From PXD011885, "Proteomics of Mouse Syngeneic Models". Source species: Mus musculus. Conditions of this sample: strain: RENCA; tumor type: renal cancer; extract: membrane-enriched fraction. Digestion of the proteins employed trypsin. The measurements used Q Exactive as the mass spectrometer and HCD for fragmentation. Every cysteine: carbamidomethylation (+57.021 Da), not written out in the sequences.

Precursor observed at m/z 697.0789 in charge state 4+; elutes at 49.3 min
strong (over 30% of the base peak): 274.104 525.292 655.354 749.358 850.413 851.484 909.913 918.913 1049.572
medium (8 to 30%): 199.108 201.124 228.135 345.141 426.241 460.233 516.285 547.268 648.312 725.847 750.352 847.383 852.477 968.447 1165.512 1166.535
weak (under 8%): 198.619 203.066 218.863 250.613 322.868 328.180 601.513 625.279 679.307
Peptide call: TVTHGSELAGHSSANQDSGVTTTSGPMR 90%
Mods: none | Calculated monoisotopic mass: 2784.2733 Da | Share of listed intensity explained: 44% | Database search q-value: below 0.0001 | Measured neutral mass: 2784.286 Da | Order not fixed by the main ion series: T1-V2, T3-G19, G25-R28
Peak assignments: 201.124 b2; 274.104 internal GSE; 460.233 y4; 547.268 y5; 648.312 y6; 749.358 y7; 850.413 y8; 909.913 b19-18^2+; 918.913 b19^2+; 968.447 b20^2+; 1165.512 y24-17^2+